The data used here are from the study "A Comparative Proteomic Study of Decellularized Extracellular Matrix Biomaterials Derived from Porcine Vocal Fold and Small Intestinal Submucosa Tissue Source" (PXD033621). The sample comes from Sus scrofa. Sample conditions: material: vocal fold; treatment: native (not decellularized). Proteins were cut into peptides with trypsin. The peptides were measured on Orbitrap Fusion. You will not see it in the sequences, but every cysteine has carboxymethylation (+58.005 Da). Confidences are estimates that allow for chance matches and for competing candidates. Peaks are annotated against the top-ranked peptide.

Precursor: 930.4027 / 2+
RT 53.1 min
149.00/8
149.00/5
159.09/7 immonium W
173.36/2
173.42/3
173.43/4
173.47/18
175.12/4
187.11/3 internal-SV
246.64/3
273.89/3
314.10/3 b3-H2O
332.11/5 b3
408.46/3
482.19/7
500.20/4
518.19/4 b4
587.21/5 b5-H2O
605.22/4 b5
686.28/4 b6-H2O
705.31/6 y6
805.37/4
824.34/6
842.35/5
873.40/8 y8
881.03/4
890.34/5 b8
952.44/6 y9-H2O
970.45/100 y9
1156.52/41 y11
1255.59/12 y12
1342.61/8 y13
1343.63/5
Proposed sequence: DSEWSVGEPPAGEEQDK (prob. 0.90)
Monoisotopic mass: 1858.7857 Da
Mass error: +2.8 ppm
Bonds covered: 7 of 16
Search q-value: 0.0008